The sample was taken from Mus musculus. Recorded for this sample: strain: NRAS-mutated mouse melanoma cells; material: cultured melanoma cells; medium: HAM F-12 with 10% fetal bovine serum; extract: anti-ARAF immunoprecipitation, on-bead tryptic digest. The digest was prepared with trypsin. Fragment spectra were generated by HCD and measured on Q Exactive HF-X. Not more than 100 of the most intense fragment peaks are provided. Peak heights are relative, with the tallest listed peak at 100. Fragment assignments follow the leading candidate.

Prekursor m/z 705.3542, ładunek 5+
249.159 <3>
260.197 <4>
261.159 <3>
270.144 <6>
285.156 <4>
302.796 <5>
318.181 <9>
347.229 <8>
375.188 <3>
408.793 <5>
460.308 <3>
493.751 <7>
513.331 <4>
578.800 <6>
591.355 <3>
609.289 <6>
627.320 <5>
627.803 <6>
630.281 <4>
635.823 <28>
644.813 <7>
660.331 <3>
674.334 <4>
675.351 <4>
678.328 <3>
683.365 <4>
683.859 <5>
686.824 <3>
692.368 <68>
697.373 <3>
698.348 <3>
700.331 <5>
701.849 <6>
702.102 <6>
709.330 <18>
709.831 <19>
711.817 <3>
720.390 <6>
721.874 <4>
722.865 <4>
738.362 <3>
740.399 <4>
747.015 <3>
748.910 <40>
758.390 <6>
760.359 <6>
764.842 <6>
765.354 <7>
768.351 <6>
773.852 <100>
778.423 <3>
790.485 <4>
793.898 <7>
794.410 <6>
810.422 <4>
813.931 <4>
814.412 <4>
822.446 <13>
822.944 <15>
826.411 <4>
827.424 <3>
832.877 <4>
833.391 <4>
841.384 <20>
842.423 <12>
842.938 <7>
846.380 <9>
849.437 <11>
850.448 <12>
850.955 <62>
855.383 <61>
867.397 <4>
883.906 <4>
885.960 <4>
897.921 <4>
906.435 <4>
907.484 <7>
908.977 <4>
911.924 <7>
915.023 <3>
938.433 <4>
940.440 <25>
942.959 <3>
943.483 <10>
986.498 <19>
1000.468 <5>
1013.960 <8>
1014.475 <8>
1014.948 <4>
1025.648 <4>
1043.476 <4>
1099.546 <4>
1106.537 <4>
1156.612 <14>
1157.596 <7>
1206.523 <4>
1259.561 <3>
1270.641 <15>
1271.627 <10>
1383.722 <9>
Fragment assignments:
260.197  y2
347.229  y3
460.308  y4
591.355  y5
720.390  y6
849.437  y7
986.498  y8
493.751  y8 2+
1156.612  y10
578.800  y10 2+
1270.641  y11
635.823  y11 2+
1383.722  y12
692.368  y12 2+
748.910  y13 2+
822.446  y14 2+
850.955  y15 2+
907.484  y16 2+
375.188  b4
609.289  b11 2+
644.813  b12 2+
709.330  b13 2+
773.852  b14 2+
855.383  b15 2+
911.924  b16 2+
940.440  b17 2+
1013.960  b18 2+
627.320  y11-NH3 2+
683.365  y12-H2O 2+
683.859  y12-NH3 2+
740.399  y13-NH3 2+
813.931  y14-NH3 2+
270.144  b3-H2O
827.424  b8-H2O
700.331  b13-H2O 2+
764.842  b14-H2O 2+
846.380  b15-H2O 2+
261.159  int FI
285.156  int LNG
318.181  int LGF
709.831  b13 2+ M+1
822.944  y14 2+ M+1
Possible identities:
- SSLSEKGRQEDAEEYLGFILNGLHEEMLSLK: 99%
Modifications: none
Chemical formula: C153H244N40O53S
Precursor error: -0.1 ppm
Matched intensity: 69%
Bonds covered: 19 of 30
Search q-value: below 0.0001
Protein's organism: Mus musculus
Measured neutral mass: 3521.735 Da
Stretches of unproven order: S1-S4, E5-D11, G22-L23, L30-K31